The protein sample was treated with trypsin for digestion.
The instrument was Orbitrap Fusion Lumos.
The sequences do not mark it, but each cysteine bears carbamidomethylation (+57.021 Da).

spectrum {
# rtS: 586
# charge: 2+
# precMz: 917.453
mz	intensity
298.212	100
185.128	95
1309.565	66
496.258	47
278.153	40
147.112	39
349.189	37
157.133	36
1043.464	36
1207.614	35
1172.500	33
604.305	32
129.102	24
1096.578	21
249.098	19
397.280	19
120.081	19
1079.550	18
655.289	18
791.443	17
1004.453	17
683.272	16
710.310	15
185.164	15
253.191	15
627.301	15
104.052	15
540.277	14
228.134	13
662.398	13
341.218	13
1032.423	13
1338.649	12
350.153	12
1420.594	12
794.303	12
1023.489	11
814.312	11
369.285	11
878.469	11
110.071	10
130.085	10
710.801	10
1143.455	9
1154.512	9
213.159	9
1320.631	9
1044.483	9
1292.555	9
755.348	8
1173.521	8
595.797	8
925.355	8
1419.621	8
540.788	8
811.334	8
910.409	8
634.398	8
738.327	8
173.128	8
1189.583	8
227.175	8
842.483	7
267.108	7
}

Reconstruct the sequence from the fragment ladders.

The neutral mass is 1832.891 Da for the 2+ precursor at m/z 917.453.

y ions in order from the C-terminus, measured from water plus a proton (19.018):
y1 147.112: +128.094 = K
y2 278.153: +131.041 = M
y3 349.189: +71.036 = A
y4 496.258: +147.069 = F
y5 627.301: +131.043 = M
y6 755.348: +128.047 = Q
y 1043.464: +288.116 = tentatively C(+57.02) + K, order unknown
y 1172.500: +129.036 = E
y 1309.565: +137.065 = H
From the final y ion to the whole peptide (MH+): 524.33 = residues not identified by this step

Series: b; read from: N-terminus; start: a proton (1.007):
b2 185.128: +184.121 = tentatively A + L/I, order unknown
b3 298.212: +113.084 = L/I
b4 397.280: +99.068 = V
b6 662.398: +265.118 = tentatively H + Q, order unknown
b7 791.443: +129.045 = E
b8 878.469: +87.026 = S
b10 1079.550: +201.081 = tentatively N + S, order unknown
b11 1207.614: +128.064 = Q
b12 1338.649: +131.035 = M

Given the precursor mass, the b ion at 397.280 and the y ion at 1309.565 break bonds that are 128.06 apart: Q

What the steps support is [184.121]LVQHES[201.081]QMFAMK; they leave the rest open. L = Leu or Ile.

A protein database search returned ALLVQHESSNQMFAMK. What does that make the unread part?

184.121 = AL (calculated 184.121)
201.081 = SN (calculated 201.075)
Total: 1832.891 Da calculated, 1832.891 Da from the precursor.

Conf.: very high
Explained peaks: 298.21 [b3], 185.13 [b2], 1309.57 [y11], 496.26 [y4], 278.15 [y2], 147.11 [y1], 349.19 [y3], 157.13 [a2], 1043.46 [y9], 1207.61 [b11], 1172.50 [y10], 604.31 [b11^2], 129.10 [y1-18], 249.10 [int. HE-18], 397.28 [b4], 120.08 [F immonium], 1079.55 [b10], 655.29 [y11^2], 791.44 [b7], 710.31 [y12-18^2], 185.16 [int. LV-28], 627.30 [y5], 104.05 [M immonium], 540.28 [b10^2], 228.13 [int. VQ], 662.40 [b6], 341.22 [int. LVQ], 1338.65 [b12], 350.15 [int. MFA], 1420.59 [y12-17], 369.29 [a4], 878.47 [b8], 110.07 [H immonium], 130.09 [y1-17], 710.80 [y12-17^2], 213.16 [int. LV], 1320.63 [b12-18], 755.35 [y6], 595.80 [b11-17^2], 1419.62 [y12-18], 634.40 [a6], 738.33 [y6-17], 1189.58 [b11-18], 227.18 [int. LL], 267.11 [int. HE]